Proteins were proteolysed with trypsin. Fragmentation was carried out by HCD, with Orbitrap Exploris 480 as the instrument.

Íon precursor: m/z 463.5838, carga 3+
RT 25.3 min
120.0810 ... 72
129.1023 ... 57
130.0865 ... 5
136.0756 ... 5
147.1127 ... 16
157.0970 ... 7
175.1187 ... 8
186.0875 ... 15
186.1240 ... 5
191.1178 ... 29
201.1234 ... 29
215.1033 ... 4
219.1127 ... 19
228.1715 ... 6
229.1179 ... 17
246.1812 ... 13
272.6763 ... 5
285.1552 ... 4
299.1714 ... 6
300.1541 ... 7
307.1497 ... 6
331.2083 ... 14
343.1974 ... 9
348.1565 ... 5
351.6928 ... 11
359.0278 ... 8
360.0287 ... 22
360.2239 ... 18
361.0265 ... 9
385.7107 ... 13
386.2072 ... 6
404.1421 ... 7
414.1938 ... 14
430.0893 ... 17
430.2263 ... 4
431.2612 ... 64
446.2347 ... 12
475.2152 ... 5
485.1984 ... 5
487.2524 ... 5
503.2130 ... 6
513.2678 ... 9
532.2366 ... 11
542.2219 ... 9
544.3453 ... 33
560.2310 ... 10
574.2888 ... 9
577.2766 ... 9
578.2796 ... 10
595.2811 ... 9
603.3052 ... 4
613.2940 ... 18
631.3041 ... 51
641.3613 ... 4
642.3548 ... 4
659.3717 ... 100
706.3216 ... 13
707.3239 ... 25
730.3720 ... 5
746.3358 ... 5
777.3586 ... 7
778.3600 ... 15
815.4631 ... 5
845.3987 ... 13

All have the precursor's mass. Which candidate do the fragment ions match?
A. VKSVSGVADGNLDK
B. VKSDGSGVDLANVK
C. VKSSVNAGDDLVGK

(B)
Matched b and y ions by option: 2 for A, 15 for B and 2 for C.

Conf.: very strong, 99%
Annotation:
y_1-H2O 129.1023
y_1-NH3 130.0865
y_1 147.1127
int GV 157.0970
int AN 186.0875
int DL-CO 201.1234
int VD 215.1033
b_2 228.1715
int DL 229.1179
y_2 246.1812
y_5 2+ 272.6763
int ANV 285.1552
int LAN 299.1714
int DLA 300.1541
b_7-H2O 2+ 307.1497
y_3-NH3 343.1974
y_3 360.2239
b_9-H2O 2+ 414.1938
b_4 430.2263
y_4 431.2612
b_5 487.2524
y_5 544.3453
b_6 574.2888
a_7 603.3052
b_7-H2O 613.2940
b_7 631.3041
y_6-H2O 641.3613
y_6 659.3717
b_8 730.3720
y_8 815.4631
b_9 845.3987